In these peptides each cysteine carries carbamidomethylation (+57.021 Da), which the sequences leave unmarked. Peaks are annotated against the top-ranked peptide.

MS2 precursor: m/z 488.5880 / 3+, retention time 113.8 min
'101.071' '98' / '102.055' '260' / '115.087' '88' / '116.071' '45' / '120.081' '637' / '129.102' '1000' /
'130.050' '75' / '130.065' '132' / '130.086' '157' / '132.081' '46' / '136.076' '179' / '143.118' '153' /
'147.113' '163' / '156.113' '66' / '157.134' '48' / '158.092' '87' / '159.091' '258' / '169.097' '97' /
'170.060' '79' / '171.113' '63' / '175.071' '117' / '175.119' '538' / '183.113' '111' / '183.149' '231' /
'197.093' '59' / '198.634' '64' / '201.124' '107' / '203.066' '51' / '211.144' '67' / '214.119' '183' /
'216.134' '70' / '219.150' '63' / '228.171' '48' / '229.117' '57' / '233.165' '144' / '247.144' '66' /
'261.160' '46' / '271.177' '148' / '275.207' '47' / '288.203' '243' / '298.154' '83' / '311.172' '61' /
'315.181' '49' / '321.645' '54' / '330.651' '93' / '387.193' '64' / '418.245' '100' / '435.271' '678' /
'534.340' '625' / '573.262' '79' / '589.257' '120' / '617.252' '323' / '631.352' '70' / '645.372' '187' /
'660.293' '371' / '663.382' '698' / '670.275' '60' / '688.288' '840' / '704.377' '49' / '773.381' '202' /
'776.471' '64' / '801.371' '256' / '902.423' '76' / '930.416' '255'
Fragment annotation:
mz,ion
175.119,y1 +R
288.203,y2 +I
435.271,y3 +F
534.340,y4 +V
663.382,y5 +E
776.471,y6 +I
631.352,y10^2
203.066,b2 +DS
617.252,b5 +ERE
688.288,b6 +A
801.371,b7 +I
930.416,b8 +E
158.092,y1-NH3
271.177,y2-NH3
418.245,y3-NH3
645.372,y5-H2O
670.275,b6-H2O
175.071,a2
589.257,a5
660.293,a6
773.381,a7
902.423,a8
201.124,int. EV-CO
219.150,int. VF-CO
229.117,int. EV
233.165,int. FI-CO
247.144,int. VF
261.160,int. FI
102.055,imm. E
120.081,imm. F
Proposed sequence: DSEREAIEVFIR, 0.99
Elemental formula: C63H102N18O22
Precursor error: +0.4 ppm
From protein: Guanylate-binding protein 1 (GBP1, P32455)
Order not shown by the fragments: D1-S2, E3-E5

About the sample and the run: The origin of the sample is Homo sapiens. Conditions of this sample: material: peripheral blood mononuclear cells; treatment: untreated control; extract: cytoplasmic proteins; method: LC-MS/MS, Q Exactive. The digestion used trypsin. Ions fragmented via HCD.